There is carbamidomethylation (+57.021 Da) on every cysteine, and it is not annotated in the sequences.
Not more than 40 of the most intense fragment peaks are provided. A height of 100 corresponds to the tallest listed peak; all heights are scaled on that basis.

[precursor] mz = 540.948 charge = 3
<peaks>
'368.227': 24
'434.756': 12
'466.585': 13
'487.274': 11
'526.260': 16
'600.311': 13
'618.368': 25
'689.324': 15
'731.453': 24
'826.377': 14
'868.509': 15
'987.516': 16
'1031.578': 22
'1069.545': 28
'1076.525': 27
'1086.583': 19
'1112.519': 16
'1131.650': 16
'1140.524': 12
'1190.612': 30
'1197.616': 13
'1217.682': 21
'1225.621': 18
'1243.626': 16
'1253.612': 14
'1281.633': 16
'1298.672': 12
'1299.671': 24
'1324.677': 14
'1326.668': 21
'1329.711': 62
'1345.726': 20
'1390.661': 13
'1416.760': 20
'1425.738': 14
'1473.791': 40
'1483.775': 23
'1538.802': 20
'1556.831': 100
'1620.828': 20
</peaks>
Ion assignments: 368.227: y_3+ +HVL; 618.368: y_5+ +HI; 731.453: y_6+ +L; 868.509: y_7+ +H; 434.756: y_7++; 1031.578: y_8+ +Y; 1217.682: y_10+ +SV; 1345.726: y_11+ +Q; 1416.760: y_12+ +A; 1473.791: y_13+ +G; 1140.524: b_10+; 1253.612: b_11+ +I; 1390.661: b_12+ +H; 526.260: b_6-CH4SO+; 689.324: b_7-CH4SO+; 826.377: b_8-CH4SO+; 1076.525: b_10-CH4SO+; 1326.668: b_12-CH4SO+; 1425.738: b_13-CH4SO+; 1112.519: a_10+; 1620.828: prec+; 487.274: internal HIHV
Top hit: M[Oxidation]GAQSVYHLHIHVL (99%)
Formula: C73H113N21O19S
Theoretical neutral mass: 1619.8242 Da
Bond coverage: 11 of 13
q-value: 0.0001
Protein match: Adenosine 5'-monophosphoramidase HINT2 (Hint2, Q9D0S9)
Residues: 140-153
Species: Mus musculus
Order taken from the database: S5-V6, V13-L14

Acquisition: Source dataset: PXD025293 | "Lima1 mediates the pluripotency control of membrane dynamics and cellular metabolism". The biological material was derived from Mus musculus. The sample: treatment: proximity-dependent biotinylation of Lima1 interactors; extract: anti-biotin antibody enrichment of biotinylated peptides. The digestion used trypsin. The instrument used was timsTOF Pro. The software merged each recognised isotope cluster into one peak at charge 1.